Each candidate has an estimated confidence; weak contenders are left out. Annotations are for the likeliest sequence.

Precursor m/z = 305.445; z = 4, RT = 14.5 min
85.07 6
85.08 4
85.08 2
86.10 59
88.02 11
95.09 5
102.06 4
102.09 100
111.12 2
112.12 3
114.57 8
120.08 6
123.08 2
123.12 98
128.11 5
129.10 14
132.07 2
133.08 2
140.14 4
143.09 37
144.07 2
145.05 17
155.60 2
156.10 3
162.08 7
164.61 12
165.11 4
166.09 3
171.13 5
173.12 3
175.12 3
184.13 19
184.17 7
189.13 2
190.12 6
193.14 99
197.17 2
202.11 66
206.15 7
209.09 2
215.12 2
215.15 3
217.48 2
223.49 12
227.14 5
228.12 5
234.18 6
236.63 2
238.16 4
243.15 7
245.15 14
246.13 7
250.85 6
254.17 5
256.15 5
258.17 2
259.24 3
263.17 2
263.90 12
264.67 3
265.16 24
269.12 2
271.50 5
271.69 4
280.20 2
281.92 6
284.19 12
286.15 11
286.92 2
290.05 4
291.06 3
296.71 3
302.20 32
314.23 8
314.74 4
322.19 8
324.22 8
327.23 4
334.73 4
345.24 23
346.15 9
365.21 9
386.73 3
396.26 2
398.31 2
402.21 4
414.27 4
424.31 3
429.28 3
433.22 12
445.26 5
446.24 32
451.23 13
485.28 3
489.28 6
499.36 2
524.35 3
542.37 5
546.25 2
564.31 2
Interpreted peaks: 86.10: immonium L/I | 102.06: immonium E | 120.08: immonium F | 166.09: y1 | 263.17: b5-NH3^2 | 271.69: b5^2 | 322.19: y2 | 429.28: b4 | 433.22: y3-H2O | 451.23: y3 | 524.35: b5-H2O | 542.37: b5 | 564.31: y4
Match: KTAKLILERF [high]
Modified residues: none
Molecular formula: C57H99N15O14
Monoisotopic mass: 1217.7496 Da
Bonds covered: 6 of 9
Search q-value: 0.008
Protein: Endoplasmic reticulum junction formation protein lunapark (LNPK, Q9C0E8)
Location: 130-139
Protein's organism: Homo sapiens
Order not fixed by the main ion series: K1-K4

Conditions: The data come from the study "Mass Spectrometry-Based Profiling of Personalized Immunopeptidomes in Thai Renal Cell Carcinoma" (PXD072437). Material from Homo sapiens was analysed. The sample: material: kidney tumour tissue; clinical group: renal cell carcinoma; extract: HLA class I immunopeptides (W6/32 immunoprecipitation); fraction: 5. These are peptides measured without any protease digest. Tandem mass spectra were obtained on Q Exactive HF.